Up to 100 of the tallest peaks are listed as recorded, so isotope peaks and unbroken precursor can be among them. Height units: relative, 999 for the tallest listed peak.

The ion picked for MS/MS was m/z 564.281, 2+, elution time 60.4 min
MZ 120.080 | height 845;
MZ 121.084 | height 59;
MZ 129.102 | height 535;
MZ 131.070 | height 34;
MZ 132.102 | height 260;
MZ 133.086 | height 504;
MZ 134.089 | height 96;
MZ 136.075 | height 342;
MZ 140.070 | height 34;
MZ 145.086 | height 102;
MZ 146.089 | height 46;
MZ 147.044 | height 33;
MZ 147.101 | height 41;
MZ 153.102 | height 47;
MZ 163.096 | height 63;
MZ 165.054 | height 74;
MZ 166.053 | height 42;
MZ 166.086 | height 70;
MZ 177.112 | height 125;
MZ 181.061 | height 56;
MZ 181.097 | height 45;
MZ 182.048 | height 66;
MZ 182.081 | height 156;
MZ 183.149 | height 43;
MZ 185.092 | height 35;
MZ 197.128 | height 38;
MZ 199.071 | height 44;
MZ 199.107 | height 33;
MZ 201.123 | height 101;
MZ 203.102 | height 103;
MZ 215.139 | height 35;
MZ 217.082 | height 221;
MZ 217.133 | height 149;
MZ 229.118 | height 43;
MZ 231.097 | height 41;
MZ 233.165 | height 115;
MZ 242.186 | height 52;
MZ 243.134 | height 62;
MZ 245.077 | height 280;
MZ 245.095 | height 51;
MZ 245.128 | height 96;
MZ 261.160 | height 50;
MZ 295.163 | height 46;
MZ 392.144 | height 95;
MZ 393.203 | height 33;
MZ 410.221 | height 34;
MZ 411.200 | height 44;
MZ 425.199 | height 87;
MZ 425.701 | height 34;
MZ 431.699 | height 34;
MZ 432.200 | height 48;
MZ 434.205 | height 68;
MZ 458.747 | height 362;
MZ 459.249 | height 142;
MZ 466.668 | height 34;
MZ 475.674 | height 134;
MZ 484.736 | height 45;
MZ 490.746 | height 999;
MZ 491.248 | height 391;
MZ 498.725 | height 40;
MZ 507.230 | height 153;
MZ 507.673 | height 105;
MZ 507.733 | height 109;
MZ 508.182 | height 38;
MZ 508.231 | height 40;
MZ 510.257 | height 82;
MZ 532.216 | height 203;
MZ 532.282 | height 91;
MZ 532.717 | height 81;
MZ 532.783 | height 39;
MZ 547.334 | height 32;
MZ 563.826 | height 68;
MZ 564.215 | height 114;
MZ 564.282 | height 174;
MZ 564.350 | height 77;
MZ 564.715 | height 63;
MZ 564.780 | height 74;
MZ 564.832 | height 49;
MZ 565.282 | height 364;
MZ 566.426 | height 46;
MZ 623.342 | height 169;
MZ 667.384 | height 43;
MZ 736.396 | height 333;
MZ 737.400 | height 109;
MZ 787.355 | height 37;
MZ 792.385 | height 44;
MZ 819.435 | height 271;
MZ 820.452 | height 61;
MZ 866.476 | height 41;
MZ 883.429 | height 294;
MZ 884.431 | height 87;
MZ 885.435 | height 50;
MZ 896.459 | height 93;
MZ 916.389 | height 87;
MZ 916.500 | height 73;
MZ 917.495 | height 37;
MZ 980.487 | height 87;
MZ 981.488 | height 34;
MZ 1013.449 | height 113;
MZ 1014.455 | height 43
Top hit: FPM[+15.9949]GDRLYI [99%]
Mods: oxidation on M3; Elemental formula: C52H78N12O14S; Monoisotopic mass: 1126.5481 Da; Explained intensity: 44%; Backbone bonds with an ion: 5 of 8; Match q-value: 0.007; Organism: Homo sapiens; Measured neutral mass: 1126.547 Da
Peak labels: 132.102 (y1), 295.163 (y2), 736.396 (y6), 883.429 (y7), 980.487 (y8), 490.746 (y8++), 245.128 (b2), 819.435 (y7-CH4SO), 458.747 (y8-CH4SO++), 217.133 (a2), 532.282 (precursor-CH4SO++), 564.282 (precursor++), 120.080 (immonium F), 136.075 (immonium Y), 121.084 (immonium F isotope), 459.249 (y8-CH4SO++ isotope), 491.248 (y8++ isotope), 532.783 (precursor-CH4SO++ isotope), 564.780 (precursor++ isotope), 737.400 (y6 isotope), 884.431 (y7 isotope), 885.435 (y7 2nd isotope), 981.488 (y8 isotope)

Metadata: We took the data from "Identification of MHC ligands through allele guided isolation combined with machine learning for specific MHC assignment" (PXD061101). The sample was sourced from Homo sapiens. Conditions of this sample: strain: LP-1; material: cell line MHC class I immunopeptides; extract: 50% acetonitrile C18 elution. The experiment did not involve protease digestion of the sample. The mass spectrometer used was Q Exactive, with HCD as the fragmentation method.